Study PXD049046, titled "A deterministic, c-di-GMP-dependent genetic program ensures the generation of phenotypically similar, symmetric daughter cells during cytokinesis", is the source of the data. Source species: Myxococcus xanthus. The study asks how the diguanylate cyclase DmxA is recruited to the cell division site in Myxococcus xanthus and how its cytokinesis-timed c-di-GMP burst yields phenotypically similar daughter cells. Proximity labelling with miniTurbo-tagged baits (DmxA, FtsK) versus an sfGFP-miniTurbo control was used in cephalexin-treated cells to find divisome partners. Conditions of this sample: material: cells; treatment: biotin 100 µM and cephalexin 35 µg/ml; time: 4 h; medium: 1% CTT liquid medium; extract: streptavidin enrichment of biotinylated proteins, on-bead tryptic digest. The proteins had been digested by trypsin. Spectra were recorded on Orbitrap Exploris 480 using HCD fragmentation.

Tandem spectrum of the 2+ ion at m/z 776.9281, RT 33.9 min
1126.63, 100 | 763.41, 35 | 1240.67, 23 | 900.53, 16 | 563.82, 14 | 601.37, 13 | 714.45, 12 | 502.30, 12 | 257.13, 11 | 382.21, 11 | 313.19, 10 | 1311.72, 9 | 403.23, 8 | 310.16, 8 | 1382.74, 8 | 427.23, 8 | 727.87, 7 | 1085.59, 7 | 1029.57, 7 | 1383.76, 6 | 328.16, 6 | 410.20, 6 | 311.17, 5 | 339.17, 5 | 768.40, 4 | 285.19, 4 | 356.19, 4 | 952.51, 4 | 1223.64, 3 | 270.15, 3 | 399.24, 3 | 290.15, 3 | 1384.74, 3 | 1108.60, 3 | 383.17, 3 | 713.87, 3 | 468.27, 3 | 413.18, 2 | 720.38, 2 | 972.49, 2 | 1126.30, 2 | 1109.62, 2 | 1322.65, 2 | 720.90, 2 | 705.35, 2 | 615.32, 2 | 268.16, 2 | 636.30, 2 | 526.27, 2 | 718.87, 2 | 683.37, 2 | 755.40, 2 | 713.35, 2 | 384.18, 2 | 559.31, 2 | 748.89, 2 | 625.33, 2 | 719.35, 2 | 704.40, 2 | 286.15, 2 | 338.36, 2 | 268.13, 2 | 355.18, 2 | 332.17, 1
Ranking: {"AVAANPEWLVVLDR": "99%"}
Molecular formula: C71H113N19O20
Precursor error: +0.5 ppm
Intensity explained: 64%
Backbone bonds with an ion: 11 of 13
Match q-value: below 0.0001
Protein: Iron ABC transporter substrate-binding protein (BHS09_30010, A0AAE6G4P8)
Residues: 242-255
Species: Myxococcus xanthus
Precursor neutral mass: 1551.842 Da
Order not shown by the fragments: A1-V2, D13-R14
Fragment ions:
1126.63,y(9)
1240.67,y(10)
900.53,y(7)
563.82,y(9)(2+)
601.37,y(5)
714.45,y(6)
502.30,y(4)
257.13,AAN internal
313.19,b(4)
1311.72,y(11)
403.23,y(3)
1382.74,y(12)
427.23,b(5)
1029.57,y(8)
410.20,b(5)-NH3
285.19,a(4)
356.19,VAAN internal
1223.64,y(10)-NH3
399.24,a(5)
290.15,y(2)
1108.60,y(9)-H2O
413.18,PEW internal
636.30,b(7)-NH3
683.37,y(12)-NH3(2+)